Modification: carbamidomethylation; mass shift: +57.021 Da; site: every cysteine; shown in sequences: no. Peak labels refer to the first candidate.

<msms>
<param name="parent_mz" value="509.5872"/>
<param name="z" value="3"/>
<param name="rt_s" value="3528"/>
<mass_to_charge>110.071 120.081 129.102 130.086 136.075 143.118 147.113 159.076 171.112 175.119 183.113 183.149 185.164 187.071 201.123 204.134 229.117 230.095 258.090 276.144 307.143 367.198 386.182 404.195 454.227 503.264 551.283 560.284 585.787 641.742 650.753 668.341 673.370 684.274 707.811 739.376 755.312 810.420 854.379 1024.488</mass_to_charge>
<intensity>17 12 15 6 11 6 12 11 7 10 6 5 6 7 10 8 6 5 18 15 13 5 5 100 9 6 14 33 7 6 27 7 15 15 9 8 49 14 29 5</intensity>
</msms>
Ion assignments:
y1: 147.11
y2: 307.14
y3: 404.20
y4: 503.26
y5: 560.28
y6: 673.37
b2: 187.07
b7: 684.27
b8: 755.31
b9: 854.38
b11: 1024.49
y1-H2O: 129.10
y1-NH3: 130.09
y3-H2O: 386.18
a2: 159.08
internal AV-CO: 143.12
internal AV: 171.11
internal PC-CO: 230.10
internal PC: 258.09
immonium H: 110.07
Candidate: DAMTHGAAVLGVPCK
Match confidence: 99%
Elemental formula: C64H107N19O20S2
Share of listed intensity explained: 66%
Bonds covered: 9 of 14
Precursor neutral mass: 1525.740 Da
Stretches of unproven order: D1-A2, M3-A7

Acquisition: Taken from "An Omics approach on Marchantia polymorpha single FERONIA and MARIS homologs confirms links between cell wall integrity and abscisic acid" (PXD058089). Source organism: Marchantia polymorpha. Recorded for this sample: run type: fraction series; material: thallus with rhizoids; pooled conditions: Tak-1, Tak-2, Mpfer-1, Mpmri-1; extract: strong cation exchange fractionation; fraction: SCX fraction 7. Digest: trypsin. Which instrument and fragmentation? Q Exactive Plus and HCD.